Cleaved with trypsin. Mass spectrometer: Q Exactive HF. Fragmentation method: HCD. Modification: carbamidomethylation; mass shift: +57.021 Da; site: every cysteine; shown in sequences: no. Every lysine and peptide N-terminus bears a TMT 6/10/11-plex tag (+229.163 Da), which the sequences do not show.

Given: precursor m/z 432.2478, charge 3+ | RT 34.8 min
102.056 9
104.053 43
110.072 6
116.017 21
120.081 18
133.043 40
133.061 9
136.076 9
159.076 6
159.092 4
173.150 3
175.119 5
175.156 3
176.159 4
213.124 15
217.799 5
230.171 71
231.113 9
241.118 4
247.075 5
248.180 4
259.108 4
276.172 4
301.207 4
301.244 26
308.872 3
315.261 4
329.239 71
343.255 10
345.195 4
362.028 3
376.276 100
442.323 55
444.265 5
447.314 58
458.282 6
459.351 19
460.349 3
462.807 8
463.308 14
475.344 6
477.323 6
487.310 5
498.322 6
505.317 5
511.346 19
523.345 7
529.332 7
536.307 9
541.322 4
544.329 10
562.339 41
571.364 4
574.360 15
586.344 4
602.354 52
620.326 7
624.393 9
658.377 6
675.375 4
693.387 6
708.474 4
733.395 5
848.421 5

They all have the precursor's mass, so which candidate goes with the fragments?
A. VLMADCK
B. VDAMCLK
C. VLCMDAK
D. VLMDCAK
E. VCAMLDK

C: VLCMDAK. b and y ions matched to peaks: 4 for A, 3 for B, 9 for C, 5 for D and 2 for E.

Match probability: 99%
Assignments:
ion	m/z
y1	376.276
b1	329.239
tag ion	230.171
y2	447.314
b2	442.323
b3	602.354
immonium M	104.053
y3	562.339
immonium C(cam)	133.043
a1	301.244
a3	574.360
y3-H2O	544.329
y4	693.387
b5	848.421
internal MD	247.075
b4	733.395
y4-H2O	675.375